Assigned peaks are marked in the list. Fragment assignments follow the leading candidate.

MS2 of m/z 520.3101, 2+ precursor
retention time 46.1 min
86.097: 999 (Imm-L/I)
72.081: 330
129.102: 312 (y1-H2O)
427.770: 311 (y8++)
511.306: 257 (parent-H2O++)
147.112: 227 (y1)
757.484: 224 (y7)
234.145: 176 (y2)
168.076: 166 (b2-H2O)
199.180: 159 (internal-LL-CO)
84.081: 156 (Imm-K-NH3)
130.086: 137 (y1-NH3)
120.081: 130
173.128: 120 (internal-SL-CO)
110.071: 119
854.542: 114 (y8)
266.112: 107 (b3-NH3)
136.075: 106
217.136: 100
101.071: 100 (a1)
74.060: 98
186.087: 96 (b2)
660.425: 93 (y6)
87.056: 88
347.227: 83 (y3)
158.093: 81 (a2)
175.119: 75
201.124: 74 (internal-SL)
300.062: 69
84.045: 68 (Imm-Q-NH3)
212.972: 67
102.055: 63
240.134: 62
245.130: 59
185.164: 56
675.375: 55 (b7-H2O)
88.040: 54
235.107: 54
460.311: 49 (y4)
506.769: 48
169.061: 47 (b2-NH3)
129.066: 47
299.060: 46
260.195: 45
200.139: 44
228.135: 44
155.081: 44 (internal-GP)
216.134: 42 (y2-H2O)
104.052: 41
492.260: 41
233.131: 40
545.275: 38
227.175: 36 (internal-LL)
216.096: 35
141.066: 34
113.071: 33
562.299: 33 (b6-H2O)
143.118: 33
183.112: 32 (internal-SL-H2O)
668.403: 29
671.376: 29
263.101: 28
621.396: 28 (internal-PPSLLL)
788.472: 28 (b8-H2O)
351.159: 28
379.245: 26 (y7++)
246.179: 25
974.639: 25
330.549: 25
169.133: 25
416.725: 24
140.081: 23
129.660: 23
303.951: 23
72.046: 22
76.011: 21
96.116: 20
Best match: QGPPSLLLSK
Confidence: 99%
Elemental formula: C47H82N12O14; Calculated monoisotopic mass: 1038.6073 Da; Precursor mass error: -1.6 ppm; Matched intensity: 64%; Backbone bonds with an ion: 7 of 9; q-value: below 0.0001; Protein: Family with sequence similarity 91 member A1 (FAM91A1, A0AAA9TVP9); Residues: 544-553; Neutral mass: 1038.606 Da

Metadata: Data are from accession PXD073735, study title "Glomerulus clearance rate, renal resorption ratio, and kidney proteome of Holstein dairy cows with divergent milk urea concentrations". The sample was prepared from Bos taurus. Sample conditions: strain: German Holstein; material: kidney cortex and medulla; medium: total mixed ration, 15% crude protein. Protease used: trypsin. MS/MS acquired on Q Exactive HF.